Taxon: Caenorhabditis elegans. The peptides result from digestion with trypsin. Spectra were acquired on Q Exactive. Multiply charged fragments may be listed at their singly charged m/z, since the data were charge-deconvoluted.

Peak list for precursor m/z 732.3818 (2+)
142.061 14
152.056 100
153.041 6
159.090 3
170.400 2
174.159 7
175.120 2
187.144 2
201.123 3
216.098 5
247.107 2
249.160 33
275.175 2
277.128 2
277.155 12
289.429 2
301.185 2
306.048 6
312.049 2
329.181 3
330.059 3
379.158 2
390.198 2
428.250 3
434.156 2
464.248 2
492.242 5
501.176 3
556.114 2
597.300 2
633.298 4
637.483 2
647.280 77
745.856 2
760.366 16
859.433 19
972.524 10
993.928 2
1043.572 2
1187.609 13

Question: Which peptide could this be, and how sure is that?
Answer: YLSGAIVLPC[Carbamidomethyl]NEK
ID confidence: 99%

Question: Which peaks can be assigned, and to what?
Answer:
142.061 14 ?
152.056 100 ?
153.041 6 ?
159.090 3 ?
170.400 2 ?
174.159 7 ?
175.120 2 ?
187.144 2 ?
201.123 3 LS internal
216.098 5 SGA internal
247.107 2 ?
249.160 33 a2
275.175 2 ?
277.128 2 ?
277.155 12 b2
289.429 2 ?
301.185 2 ?
306.048 6 ?
312.049 2 ?
329.181 3 LSGA internal
330.059 3 ?
379.158 2 ?
390.198 2 y3
428.250 3 ?
434.156 2 ?
464.248 2 a5
492.242 5 b5
501.176 3 PC[Carbamidomethyl]NE internal
556.114 2 ?
597.300 2 ?
633.298 4 ?
637.483 2 ?
647.280 77 y5
745.856 2 ?
760.366 16 y6
859.433 19 y7
972.524 10 y8
993.928 2 ?
1043.572 2 ?
1187.609 13 y11

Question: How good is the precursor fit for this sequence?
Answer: Using the theoretical m/z of 732.3818, one obtains an error of 0.0 ppm.

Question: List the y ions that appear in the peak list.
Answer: y3, y5, y6, y7, y8 and y11.

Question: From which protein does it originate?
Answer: RNA_ligase domain-containing protein (CELE_ZK287.7, Q23459), residues 140 to 152.

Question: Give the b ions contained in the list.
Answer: b2 and b5.